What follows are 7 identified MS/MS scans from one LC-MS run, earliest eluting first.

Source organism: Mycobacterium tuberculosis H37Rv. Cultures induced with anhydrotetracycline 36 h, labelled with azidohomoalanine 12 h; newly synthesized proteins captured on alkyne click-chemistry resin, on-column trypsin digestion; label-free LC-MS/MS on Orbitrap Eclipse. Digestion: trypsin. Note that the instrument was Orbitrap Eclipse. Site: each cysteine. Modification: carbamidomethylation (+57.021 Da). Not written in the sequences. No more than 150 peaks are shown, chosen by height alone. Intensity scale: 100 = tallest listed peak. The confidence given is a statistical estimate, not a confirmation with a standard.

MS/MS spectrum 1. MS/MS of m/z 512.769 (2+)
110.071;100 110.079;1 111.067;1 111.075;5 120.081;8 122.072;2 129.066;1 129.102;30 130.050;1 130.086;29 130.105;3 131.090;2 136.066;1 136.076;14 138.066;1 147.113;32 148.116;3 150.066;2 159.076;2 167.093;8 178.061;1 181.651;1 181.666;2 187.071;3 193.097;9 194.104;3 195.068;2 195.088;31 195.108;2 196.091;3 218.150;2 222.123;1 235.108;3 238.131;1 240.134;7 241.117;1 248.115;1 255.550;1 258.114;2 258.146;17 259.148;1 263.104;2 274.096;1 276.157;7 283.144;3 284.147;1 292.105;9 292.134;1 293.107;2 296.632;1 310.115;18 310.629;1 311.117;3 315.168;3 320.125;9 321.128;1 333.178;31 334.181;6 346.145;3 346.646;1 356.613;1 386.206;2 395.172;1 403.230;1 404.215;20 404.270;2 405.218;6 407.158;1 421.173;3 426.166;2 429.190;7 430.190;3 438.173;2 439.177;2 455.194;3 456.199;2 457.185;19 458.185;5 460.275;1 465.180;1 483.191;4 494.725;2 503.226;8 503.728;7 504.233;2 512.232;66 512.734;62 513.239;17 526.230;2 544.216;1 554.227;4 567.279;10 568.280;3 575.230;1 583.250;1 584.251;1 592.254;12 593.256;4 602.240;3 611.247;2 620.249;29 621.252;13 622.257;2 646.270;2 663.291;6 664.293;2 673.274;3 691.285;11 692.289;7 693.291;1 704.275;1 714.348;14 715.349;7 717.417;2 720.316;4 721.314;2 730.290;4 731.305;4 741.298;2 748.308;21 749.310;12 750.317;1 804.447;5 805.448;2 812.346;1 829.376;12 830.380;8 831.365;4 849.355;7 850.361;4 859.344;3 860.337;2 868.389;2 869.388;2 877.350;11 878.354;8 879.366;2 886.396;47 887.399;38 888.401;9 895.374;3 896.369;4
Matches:
  GYSEKLEAK [fairly confident, 90%]
Annotated peaks: 147.113 -> y1, 218.150 -> y2, 460.275 -> y4, 717.417 -> y6, 804.447 -> y7, 129.102 -> y1-H2O, 130.086 -> y1-NH3, 193.097 -> a2, 136.076 -> immonium Y, 130.105 -> y1-H2O isotope, 131.090 -> y1-NH3 isotope, 148.116 -> y1 isotope, 805.448 -> y7 isotope
Likely also present: HGDFYAGEK [z=2] - 195.088 -> b2, 276.157 -> y2, 310.115 -> b3, 333.178 -> y3, 404.215 -> y4, 457.185 -> b4, 567.279 -> y5, 620.249 -> b5, 691.285 -> b6, 714.348 -> y6, 748.308 -> b7, 829.376 -> y7, 877.350 -> b8, 886.396 -> y8

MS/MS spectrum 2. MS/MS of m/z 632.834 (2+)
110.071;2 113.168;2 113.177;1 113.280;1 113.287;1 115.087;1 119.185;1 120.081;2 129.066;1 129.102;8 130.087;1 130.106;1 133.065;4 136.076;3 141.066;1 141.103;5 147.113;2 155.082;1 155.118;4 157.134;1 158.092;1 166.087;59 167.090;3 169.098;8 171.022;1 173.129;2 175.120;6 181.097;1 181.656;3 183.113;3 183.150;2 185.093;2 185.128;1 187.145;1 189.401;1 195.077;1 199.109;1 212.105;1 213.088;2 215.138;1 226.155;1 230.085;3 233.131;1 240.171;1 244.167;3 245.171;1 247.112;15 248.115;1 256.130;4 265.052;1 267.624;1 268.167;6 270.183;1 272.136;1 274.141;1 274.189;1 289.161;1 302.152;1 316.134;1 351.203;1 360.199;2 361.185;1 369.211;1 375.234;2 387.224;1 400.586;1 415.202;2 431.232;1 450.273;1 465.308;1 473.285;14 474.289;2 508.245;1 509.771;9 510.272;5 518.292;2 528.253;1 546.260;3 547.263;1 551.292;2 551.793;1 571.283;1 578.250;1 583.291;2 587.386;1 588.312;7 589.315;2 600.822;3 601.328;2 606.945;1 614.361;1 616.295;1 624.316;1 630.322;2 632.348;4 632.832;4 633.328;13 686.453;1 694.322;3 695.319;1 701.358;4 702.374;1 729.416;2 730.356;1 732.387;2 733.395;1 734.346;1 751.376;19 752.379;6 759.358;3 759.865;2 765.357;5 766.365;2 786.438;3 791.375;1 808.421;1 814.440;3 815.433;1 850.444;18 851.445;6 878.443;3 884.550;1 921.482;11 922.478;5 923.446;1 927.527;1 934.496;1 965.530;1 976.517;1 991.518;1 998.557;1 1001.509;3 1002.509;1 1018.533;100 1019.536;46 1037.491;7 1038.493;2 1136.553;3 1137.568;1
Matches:
  TTALLAGM(ox)DSIR [fairly confident, 90%]
Annotated peaks: 175.120 -> y1, 375.234 -> y3, 694.322 -> y6, 765.357 -> y7, 878.443 -> y8, 991.518 -> y9, 274.141 -> b3, 387.224 -> b4, 158.092 -> y1-NH3, 630.322 -> y6-CH4SO, 701.358 -> y7-CH4SO, 814.440 -> y8-CH4SO, 927.527 -> y9-CH4SO, 185.093 -> b2-H2O, 256.130 -> b3-H2O, 369.211 -> b4-H2O, 624.316 -> precursor-NH3++, 632.832 -> precursor++, 766.365 -> y7 isotope
Likely also present: VM(ox)PAVYDLANR [z=2] - 247.112 -> b2, 289.161 -> y2, 360.199 -> y3, 415.202 -> b4, 473.285 -> y4, 588.312 -> y5, 751.376 -> y6, 850.444 -> y7, 921.482 -> y8, 1018.533 -> y9

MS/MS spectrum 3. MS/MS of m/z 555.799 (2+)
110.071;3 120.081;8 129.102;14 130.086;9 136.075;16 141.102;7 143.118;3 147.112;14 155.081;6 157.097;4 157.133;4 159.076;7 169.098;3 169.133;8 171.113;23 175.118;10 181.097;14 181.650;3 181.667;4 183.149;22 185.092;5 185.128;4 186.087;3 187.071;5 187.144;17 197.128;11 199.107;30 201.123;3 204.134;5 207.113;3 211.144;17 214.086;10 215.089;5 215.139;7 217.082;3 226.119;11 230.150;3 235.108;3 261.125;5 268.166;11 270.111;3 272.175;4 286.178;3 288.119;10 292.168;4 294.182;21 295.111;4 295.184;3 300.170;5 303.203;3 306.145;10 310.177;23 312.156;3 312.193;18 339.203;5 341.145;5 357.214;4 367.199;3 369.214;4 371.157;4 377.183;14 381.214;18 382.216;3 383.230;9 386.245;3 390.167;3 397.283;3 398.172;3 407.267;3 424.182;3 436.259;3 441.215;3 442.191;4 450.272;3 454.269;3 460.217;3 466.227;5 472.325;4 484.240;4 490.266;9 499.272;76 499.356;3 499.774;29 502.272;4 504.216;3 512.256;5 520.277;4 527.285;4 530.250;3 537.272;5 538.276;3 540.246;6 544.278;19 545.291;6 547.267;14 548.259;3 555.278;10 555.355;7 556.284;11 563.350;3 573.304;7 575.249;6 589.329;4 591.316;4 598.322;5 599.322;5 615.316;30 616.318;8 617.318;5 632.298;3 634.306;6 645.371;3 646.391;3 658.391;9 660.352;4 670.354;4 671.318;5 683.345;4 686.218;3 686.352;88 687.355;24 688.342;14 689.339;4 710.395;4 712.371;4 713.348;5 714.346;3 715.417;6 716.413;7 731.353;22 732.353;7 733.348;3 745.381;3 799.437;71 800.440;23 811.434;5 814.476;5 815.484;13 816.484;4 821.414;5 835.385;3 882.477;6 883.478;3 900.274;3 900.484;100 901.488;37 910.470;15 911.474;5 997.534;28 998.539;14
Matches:
  TGEIM(ox)IFVGK [fairly confident, 90%]
Annotated peaks: 147.112 -> y1, 204.134 -> y2, 303.203 -> y3, 450.272 -> y4, 563.350 -> y5, 710.395 -> y6, 159.076 -> b2, 288.119 -> b3, 129.102 -> y1-H2O, 130.086 -> y1-NH3, 286.178 -> y3-NH3, 646.391 -> y6-CH4SO, 270.111 -> b3-H2O, 484.240 -> b5-CH4SO, 120.081 -> immonium F
Likely also present: LPTIAAYAYK [z=2] - 211.144 -> b2, 310.177 -> y2, 312.193 -> b3, 381.214 -> y3, 544.278 -> y4, 615.316 -> y5, 686.352 -> y6, 799.437 -> y7, 900.484 -> y8, 997.534 -> y9

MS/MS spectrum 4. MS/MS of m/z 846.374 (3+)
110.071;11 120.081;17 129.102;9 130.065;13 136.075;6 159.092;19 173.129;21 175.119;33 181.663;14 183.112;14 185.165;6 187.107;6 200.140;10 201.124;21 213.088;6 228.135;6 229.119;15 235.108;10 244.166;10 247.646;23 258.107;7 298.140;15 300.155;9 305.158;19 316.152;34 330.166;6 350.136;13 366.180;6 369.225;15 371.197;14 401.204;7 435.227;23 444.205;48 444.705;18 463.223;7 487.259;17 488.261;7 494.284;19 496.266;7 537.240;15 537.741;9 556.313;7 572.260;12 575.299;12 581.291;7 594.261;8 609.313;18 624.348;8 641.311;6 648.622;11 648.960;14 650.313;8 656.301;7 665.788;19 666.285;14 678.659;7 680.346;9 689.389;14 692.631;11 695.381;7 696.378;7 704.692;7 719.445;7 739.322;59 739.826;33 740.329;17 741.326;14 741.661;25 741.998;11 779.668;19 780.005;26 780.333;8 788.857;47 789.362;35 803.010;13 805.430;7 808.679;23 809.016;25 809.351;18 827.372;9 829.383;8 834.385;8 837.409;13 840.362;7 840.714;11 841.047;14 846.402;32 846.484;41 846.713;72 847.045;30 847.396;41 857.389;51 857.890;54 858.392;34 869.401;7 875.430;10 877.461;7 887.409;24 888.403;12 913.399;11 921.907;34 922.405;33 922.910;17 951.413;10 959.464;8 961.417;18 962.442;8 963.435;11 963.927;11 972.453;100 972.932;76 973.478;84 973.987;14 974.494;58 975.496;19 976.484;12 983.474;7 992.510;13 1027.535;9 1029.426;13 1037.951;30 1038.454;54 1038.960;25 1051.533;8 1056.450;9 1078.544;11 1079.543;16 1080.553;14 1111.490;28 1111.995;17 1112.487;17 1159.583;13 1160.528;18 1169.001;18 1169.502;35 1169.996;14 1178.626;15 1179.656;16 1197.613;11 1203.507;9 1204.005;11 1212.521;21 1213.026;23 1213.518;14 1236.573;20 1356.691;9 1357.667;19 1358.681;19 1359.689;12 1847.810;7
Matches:
  LSDFMTEHVFGAEADYDDYRR [confident, 99%]
Annotated peaks: 175.119 -> y1, 494.284 -> y3, 247.646 -> y3++, 609.313 -> y4, 305.158 -> y4++, 887.409 -> y6, 444.205 -> y6++, 537.240 -> y8++, 665.788 -> y11++, 739.322 -> y12++, 788.857 -> y13++, 857.389 -> y14++, 921.907 -> y15++, 1037.951 -> y17++, 1111.490 -> y18++, 741.326 -> y18+++, 1169.001 -> y19++, 779.668 -> y19+++, 1212.521 -> y20++, 808.679 -> y20+++, 201.124 -> b2, 316.152 -> b3, 463.223 -> b4, 594.261 -> b5, 961.417 -> b8, 869.401 -> y6-H2O, 1056.450 -> y8-NH3, 913.399 -> y15-NH3++, 963.435 -> y16-H2O++, 1203.507 -> y20-H2O++, 183.112 -> b2-H2O, 298.140 -> b3-H2O, 173.129 -> a2, 435.227 -> a4, 258.107 -> internal GAE, 350.136 -> internal SDF, 366.180 -> internal EHV, 110.071 -> immonium H, 120.081 -> immonium F, 136.075 -> immonium Y, 444.705 -> y6++ isotope, 537.741 -> y8++ isotope, 666.285 -> y11++ isotope, 739.826 -> y12++ isotope, 740.329 -> y12++ 2nd isotope, 741.661 -> y18+++ isotope, 741.998 -> y18+++ 2nd isotope, 780.005 -> y19+++ isotope, 780.333 -> y19+++ 2nd isotope, 789.362 -> y13++ isotope, 809.016 -> y20+++ isotope, 809.351 -> y20+++ 2nd isotope, 857.890 -> y14++ isotope, 858.392 -> y14++ 2nd isotope, 922.405 -> y15++ isotope, 922.910 -> y15++ 2nd isotope, 1038.454 -> y17++ isotope, 1038.960 -> y17++ 2nd isotope, 1111.995 -> y18++ isotope, 1112.487 -> y18++ 2nd isotope, 1169.502 -> y19++ isotope, 1169.996 -> y19++ 2nd isotope, 1204.005 -> y20-H2O++ isotope, 1213.026 -> y20++ isotope, 1213.518 -> y20++ 2nd isotope

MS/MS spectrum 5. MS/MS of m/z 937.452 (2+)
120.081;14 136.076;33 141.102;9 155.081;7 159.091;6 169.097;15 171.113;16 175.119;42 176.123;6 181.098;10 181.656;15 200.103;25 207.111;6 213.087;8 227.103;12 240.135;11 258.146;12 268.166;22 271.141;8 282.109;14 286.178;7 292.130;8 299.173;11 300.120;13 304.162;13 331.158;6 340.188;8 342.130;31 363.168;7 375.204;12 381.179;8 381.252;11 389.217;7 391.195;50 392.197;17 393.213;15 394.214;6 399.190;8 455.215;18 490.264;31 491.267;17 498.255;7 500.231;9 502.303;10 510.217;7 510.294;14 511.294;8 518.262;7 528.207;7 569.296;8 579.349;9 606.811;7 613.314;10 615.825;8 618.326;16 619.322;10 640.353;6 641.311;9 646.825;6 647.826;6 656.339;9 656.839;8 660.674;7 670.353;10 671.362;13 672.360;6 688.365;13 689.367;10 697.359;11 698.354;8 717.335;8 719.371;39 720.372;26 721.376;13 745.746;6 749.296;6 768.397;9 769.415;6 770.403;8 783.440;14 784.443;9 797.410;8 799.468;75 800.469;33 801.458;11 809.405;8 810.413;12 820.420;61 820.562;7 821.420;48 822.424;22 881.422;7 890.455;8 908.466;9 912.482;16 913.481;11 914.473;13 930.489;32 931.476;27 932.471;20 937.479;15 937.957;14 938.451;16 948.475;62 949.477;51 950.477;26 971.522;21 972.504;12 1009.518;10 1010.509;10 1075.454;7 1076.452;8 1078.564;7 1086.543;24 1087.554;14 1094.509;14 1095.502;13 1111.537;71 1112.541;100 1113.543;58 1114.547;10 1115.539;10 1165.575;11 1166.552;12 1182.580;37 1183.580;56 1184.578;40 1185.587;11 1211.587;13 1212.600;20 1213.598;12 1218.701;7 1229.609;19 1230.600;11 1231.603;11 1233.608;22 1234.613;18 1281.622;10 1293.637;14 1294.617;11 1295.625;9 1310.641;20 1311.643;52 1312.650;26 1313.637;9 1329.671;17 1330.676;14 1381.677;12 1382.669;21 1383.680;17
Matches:
  LPEDWFDGDPTVIVDR [fairly confident, 90%]
Annotated peaks: 175.119 -> y1, 389.217 -> y3, 502.303 -> y4, 799.468 -> y7, 971.522 -> y9, 1086.543 -> y10, 1233.608 -> y11, 340.188 -> b3, 455.215 -> b4, 1075.454 -> b9, 120.081 -> immonium F, 159.091 -> immonium W, 176.123 -> y1 isotope, 800.469 -> y7 isotope, 1076.452 -> b9 isotope, 1087.554 -> y10 isotope, 1234.613 -> y11 isotope
Likely also present: LGSYPAVLEPDSVVAQAYQTTQVSER [z=3] - 171.113 -> b2, 258.146 -> b3, 304.162 -> y2, 391.195 -> y3, 490.264 -> y4, 518.262 -> b5, 618.326 -> y5, 688.365 -> b7, 719.371 -> y6, 801.458 -> b8, 820.420 -> y7, 948.475 -> y8, 1111.537 -> y9, 1182.580 -> y10, 1229.609 -> b12, 1310.641 -> y11, 1381.677 -> y12

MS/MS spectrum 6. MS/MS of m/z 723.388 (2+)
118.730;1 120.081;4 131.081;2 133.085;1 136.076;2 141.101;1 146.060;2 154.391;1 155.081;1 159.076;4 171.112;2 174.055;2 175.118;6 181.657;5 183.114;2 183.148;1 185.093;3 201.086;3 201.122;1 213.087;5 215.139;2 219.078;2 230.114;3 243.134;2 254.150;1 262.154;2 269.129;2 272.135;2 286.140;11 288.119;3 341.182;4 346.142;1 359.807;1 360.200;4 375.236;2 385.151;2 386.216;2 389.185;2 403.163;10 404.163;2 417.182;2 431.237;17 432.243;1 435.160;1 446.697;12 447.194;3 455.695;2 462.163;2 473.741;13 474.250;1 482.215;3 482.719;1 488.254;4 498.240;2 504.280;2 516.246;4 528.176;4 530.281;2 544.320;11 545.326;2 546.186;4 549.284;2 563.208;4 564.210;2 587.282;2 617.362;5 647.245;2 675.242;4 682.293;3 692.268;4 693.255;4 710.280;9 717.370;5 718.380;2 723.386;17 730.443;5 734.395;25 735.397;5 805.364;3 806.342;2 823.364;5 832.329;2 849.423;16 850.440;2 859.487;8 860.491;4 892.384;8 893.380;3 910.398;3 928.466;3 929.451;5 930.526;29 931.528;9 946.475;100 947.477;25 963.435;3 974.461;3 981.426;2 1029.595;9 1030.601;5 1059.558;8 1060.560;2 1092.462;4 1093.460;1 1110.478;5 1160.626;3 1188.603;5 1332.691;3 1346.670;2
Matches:
  LGDMVAELIELSR [confident, 99%]
Annotated peaks: 175.118 -> y1, 262.154 -> y2, 375.236 -> y3, 504.280 -> y4, 617.362 -> y5, 730.443 -> y6, 859.487 -> y7, 930.526 -> y8, 1029.595 -> y9, 1160.626 -> y10, 1332.691 -> y12, 171.112 -> b2, 286.140 -> b3, 417.182 -> b4, 516.246 -> b5, 587.282 -> b6, 498.240 -> b5-H2O, 389.185 -> a4, 488.254 -> a5, 723.386 -> precursor++, 860.491 -> y7 isotope, 931.528 -> y8 isotope, 1030.601 -> y9 isotope

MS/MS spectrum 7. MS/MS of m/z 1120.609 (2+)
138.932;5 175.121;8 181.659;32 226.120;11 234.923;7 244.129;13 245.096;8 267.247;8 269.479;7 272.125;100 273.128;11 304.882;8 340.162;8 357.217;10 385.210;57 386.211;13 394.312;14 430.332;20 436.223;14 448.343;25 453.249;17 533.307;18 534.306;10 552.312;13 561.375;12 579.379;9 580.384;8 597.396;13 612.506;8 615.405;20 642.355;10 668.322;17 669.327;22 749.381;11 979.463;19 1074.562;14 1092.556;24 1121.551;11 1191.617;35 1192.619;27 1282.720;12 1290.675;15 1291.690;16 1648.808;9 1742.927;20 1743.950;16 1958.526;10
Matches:
  DGVIIPGANLVVITETDLTGSR [fairly confident, 90%]
Annotated peaks: 175.121 -> y1, 533.307 -> y5, 749.381 -> y7, 979.463 -> y9, 1092.556 -> y10, 1191.617 -> y11, 1290.675 -> y12, 1742.927 -> y17, 272.125 -> b3, 385.210 -> b4, 1074.562 -> y10-H2O, 244.129 -> a3, 357.217 -> a4, 226.120 -> internal PGA, 340.162 -> internal PGAN, 453.249 -> internal PGANL, 552.312 -> internal PGANLV, 273.128 -> b3 isotope, 386.211 -> b4 isotope, 534.306 -> y5 isotope, 1192.619 -> y11 isotope